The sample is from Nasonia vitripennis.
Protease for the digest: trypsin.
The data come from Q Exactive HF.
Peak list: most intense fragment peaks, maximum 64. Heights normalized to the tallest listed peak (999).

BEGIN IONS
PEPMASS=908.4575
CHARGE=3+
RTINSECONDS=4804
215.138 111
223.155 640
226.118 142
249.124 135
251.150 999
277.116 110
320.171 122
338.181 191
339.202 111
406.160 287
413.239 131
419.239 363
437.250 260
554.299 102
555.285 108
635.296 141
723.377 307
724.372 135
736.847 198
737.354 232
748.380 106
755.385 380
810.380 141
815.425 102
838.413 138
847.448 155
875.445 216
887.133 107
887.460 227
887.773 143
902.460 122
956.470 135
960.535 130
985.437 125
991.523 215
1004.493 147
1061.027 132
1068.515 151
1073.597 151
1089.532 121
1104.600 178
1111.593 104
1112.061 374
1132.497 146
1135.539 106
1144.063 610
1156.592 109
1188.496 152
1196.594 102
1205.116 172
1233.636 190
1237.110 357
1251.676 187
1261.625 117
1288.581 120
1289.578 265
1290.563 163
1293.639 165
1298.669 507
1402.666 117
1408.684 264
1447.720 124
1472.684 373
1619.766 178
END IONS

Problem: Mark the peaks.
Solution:
223.155,a(2)
226.118,PQ internal
251.150,b(2)
320.171,b(3)-H2O
338.181,b(3)
339.202,PQL internal
419.239,b(4)-H2O
437.250,b(4)
723.377,y(6)
736.847,y(12)^2
737.354,y(12)^2 M+1
810.380,y(13)^2
838.413,y(7)
902.460,p-H2O^3
985.437,y(8)
991.523,b(9)
1068.515,y(9)-CH4SO
1104.600,b(10)
1112.061,y(19)-CH4SO^2
1132.497,y(9)
1135.539,y(19)-NH3^2
1144.063,y(19)^2
1205.116,y(21)-CH4SO^2
1237.110,y(21)^2
1251.676,b(11)
1293.639,y(22)^2
1408.684,y(12)-CH4SO
1472.684,y(12)
1619.766,y(13)

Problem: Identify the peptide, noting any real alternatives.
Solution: HLSVPQLSEIFPDKFM[+15.9949]DSQVFSR
Est. probability: 99%

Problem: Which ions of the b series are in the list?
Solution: b2, b3, b4, b9, b10 and b11.

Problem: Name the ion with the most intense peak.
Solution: Ion: b(2). m/z: 251.150. Corresponds to the first 2 residues (HL), charge 1+.